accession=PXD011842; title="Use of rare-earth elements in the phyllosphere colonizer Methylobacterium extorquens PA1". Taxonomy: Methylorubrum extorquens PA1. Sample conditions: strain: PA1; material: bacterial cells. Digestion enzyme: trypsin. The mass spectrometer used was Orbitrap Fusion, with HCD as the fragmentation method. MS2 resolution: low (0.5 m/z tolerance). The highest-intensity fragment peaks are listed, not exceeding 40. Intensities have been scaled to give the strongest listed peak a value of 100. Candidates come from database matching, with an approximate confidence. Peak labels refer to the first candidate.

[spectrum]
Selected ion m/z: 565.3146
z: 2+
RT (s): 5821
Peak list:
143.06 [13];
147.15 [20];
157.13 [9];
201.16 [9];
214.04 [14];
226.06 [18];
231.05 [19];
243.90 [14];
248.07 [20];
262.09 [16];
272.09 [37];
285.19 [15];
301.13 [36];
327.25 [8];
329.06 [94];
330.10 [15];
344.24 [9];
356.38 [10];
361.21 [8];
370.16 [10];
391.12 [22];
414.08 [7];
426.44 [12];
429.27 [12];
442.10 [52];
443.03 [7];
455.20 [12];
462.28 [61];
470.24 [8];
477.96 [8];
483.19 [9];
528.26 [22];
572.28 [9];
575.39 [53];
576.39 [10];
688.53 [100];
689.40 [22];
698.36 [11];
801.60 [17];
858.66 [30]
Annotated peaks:
ion	m/z
y2+ +SR	262.09
y3+ +E	391.12
y4+ +A	462.28
y5+ +L	575.39
y6+ +L	688.53
y7+ +I	801.60
y8+ +G	858.66
b2+ +(carb)-DL	272.09
b3+ +G	329.06
b4+ +I	442.10
y1-H2O+	157.13
a3+	301.13
a4+	414.08
b4+ isotope	443.03
y5+ isotope	576.39
y6+ isotope	689.40
Best hit: (carb)-DLGILLAESR
Confidence in the match: 0.85
Alternatives: anything else, probability 0.15
PTMs: carbamylation on the N-terminus; Formula: C48H84N14O17; Explained intensity: 65%; Cleavages seen: 7 of 9; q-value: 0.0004